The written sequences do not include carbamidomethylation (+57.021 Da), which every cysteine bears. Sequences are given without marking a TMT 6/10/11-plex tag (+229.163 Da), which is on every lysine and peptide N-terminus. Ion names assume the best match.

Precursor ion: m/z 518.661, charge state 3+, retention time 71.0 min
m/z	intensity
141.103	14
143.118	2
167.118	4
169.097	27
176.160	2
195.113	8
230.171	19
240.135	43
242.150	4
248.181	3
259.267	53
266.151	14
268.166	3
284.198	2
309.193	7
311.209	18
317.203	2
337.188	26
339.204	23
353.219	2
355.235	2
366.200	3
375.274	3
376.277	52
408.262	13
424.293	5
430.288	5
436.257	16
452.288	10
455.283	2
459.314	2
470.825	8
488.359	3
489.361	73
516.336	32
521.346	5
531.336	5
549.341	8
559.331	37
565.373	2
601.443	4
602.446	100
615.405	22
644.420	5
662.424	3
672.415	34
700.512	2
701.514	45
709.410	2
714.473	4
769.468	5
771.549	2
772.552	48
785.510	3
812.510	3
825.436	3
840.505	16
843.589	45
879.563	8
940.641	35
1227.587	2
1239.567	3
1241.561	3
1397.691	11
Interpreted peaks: whole tag 230.171, internal VGT[Dehydrated] 240.135, internal PAV 268.166, b1 317.203, internal VVGT[Dehydrated] 339.204, y1 376.277, b2 430.288, y2 459.314, y3 516.336, a3 531.336, b3 559.331, y4 615.405, a4 644.420, b4 672.415, y5 714.473, b5 769.468, y6 785.510, a6 812.510, b6 840.505
Call: SLEIPAVVGT[Dehydrated]K
Est. probability: 90%
Modified residues: dehydration on T10 | Molecular formula: C66[13C]8H126N14[15N]2O19 | Intensity explained: 32% | Cleavages seen: 10 of 10 | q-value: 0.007 | Organism: Bacillus subtilis | Order not fixed by the main ion series: none

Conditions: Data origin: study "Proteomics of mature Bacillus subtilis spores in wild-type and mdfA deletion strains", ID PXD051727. Species of origin: Bacillus subtilis PY79. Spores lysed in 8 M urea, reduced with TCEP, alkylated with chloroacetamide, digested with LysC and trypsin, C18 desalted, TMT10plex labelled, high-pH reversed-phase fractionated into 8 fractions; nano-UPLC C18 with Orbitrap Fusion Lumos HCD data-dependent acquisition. Digest: trypsin.